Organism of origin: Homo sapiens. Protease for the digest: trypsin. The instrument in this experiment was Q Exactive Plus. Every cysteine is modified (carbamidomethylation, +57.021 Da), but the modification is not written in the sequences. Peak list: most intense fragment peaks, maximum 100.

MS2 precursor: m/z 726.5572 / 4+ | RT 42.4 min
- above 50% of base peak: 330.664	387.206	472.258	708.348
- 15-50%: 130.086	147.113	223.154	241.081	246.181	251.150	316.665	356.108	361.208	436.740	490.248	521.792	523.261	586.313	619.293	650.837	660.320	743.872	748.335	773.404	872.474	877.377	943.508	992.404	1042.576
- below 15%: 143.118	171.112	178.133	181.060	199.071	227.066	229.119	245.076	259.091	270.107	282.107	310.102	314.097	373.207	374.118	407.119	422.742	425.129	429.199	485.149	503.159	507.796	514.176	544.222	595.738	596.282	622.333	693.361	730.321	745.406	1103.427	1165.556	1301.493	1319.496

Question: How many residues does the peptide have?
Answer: 25 amino acid residues.

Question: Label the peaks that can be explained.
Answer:
y1-NH3	130.086
int(VA-CO)	143.118
y1	147.113
int(VA)	171.112
a2	223.154
int(ED-H2O)	227.066
int(VE)	229.119
int(EE-H2O)	241.081
int(ED)	245.076
y2	246.181
b2	251.150
int(EE)	259.091
b6^2+	330.664
int(EED-H2O)	356.108
y3	361.208
int(EED)	374.118
b7^2+	387.206
int(AVEE)	429.199
b8^2+	436.740
b9^2+	472.258
y4	490.248
int(EDEE)	503.159
b10^2+	521.792
b5	523.261
b11^2+	586.313
y10-H3PO4^2+	595.738
y5	619.293
b12^2+	650.837
b6	660.320
b13^2+	708.348
y6-H2O	730.321
b14^2+	743.872
a7	745.406
y6	748.335
b7	773.404
b8	872.474
y7	877.377
b9	943.508
y8	992.404
b10	1042.576
y9-H2O	1103.427

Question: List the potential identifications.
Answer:
1. HISGQHLVAVEEDAES(+79.97)EDEEEEDVK: confident, 99%

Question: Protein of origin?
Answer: Nucleophosmin (NPM1, P06748), residues 110 to 134.

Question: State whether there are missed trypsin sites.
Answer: None.

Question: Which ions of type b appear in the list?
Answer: b2, b5, b6, b7, b8, b9, b10, b11, b12, b13 and b14.

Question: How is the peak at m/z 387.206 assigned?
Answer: m/z 387.206, ion b7^2+, the first 7 residues (HISGQHL), charge 2+.